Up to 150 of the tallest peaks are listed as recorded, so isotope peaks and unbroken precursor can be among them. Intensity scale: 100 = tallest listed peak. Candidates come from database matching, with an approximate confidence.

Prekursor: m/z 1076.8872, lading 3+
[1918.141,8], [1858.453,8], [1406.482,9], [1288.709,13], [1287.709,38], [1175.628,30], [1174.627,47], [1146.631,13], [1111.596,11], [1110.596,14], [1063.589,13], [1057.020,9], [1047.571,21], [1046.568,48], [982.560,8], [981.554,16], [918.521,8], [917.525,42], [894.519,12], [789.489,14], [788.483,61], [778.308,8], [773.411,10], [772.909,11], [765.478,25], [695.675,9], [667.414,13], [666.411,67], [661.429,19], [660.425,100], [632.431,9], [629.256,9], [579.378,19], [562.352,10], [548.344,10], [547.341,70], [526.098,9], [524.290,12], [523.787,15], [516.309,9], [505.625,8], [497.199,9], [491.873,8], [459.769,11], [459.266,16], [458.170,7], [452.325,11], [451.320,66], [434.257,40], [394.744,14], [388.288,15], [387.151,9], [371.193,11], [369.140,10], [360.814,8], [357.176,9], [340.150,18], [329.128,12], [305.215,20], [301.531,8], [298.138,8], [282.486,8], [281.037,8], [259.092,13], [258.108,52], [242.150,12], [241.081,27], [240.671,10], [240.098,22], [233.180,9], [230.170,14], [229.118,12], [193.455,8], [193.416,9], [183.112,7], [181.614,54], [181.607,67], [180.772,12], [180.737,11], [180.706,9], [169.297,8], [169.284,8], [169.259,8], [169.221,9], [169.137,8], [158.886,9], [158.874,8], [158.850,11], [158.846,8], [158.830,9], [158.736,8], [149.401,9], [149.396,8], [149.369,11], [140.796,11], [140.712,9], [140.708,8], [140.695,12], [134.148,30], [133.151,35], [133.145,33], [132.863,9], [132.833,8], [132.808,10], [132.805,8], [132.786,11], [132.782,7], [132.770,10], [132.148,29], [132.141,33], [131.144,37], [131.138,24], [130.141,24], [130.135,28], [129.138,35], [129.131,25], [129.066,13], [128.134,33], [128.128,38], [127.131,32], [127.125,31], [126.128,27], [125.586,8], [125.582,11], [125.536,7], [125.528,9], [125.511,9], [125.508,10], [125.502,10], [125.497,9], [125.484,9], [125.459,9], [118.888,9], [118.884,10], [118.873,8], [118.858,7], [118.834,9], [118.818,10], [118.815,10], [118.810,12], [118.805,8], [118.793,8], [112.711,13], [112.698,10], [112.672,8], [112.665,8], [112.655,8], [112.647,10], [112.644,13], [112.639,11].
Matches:
1. [TMTpro]-ELIQEEQIQEVEC[Carbamidomethyl]SVESEVSQK[TMTpro] - near certain
Modifications: a TMTpro tag on the N-terminus, carbamidomethylation on C13 and a TMTpro tag on K22; Elemental formula: C124[13C]14H228N30[15N]4O51S; Intensity explained: 61%; Bonds covered: 15 of 21; Measured neutral mass: 3227.640 Da; Order not shown by the fragments: Q9-V15
Peak identities: 126.128 is reporter | 127.125 is reporter | 127.131 is reporter | 128.128 is reporter | 128.134 is reporter | 129.131 is reporter | 129.138 is reporter | 130.135 is reporter | 130.141 is reporter | 131.138 is reporter | 131.144 is reporter | 132.141 is reporter | 132.148 is reporter | 133.145 is reporter | 133.151 is reporter | 134.148 is reporter | 229.118 is int(EV) | 240.098 is int(QE-H2O) | 241.081 is int(EE-H2O) | 242.150 is int(IQ) | 258.108 is int(QE) | 259.092 is int(EE) | 305.215 is whole tag | 357.176 is int(QEV) | 369.140 is int(QEE-H2O) | 371.193 is int(IQE) | 387.151 is int(QEE) | 434.257 is b1 | 451.320 is y1 | 452.325 is y1 isotope | 547.341 is b2 | 548.344 is b2 isotope | 562.352 is y2-NH3 | 579.378 is y2 | 632.431 is a3 | 660.425 is b3 | 661.429 is b3 isotope | 666.411 is y3 | 667.414 is y3 isotope | 765.478 is y4 | 788.483 is b4 | 789.489 is b4 isotope | 894.519 is y5 | 917.525 is b5 | 918.521 is b5 isotope | 981.554 is y6 | 982.560 is y6 isotope | 1046.568 is b6 | 1047.571 is b6 isotope | 1110.596 is y7 | 1111.596 is y7 isotope | 1146.631 is a7 | 1174.627 is b7 | 1175.628 is b7 isotope | 1287.709 is b8 | 1288.709 is b8 isotope

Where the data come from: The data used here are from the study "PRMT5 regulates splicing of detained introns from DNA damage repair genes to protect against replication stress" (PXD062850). Derived from Homo sapiens. Conditions of this sample: material: Merkel cell carcinoma cells. The sample was digested using trypsin. Instrument = Orbitrap Eclipse; fragmentation = HCD.